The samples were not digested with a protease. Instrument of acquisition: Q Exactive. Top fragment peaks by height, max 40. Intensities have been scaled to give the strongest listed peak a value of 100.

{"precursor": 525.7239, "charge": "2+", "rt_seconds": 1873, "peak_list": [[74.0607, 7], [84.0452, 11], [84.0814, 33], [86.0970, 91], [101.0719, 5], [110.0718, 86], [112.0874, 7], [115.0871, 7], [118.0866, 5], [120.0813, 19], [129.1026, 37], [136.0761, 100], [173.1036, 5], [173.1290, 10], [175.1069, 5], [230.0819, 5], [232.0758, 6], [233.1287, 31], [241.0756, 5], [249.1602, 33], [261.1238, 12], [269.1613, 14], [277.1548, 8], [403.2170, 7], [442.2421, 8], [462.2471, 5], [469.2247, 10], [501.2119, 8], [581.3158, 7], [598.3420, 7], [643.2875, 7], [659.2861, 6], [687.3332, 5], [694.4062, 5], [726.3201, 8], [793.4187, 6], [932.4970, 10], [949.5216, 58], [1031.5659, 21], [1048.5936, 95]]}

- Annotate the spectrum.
  269.1613 (y2), 469.2247 (y4), 643.2875 (y6), 261.1238 (b2), 726.3201 (y7-CH4SO), 233.1287 (a2), 241.0756 (internal CH), 86.0970 (imm(L/I)), 110.0718 (imm(H)), 136.0761 (imm(Y))

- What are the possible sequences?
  {"PYM[+15.9949]SSPCHI": "very high"}

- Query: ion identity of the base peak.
  It is imm(Y) at m/z 136.0761: the immonium ion of tyrosine.

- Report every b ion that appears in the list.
  b2.

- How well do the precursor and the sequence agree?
  We calculate m/z 525.7228, so the error is +2.1 ppm.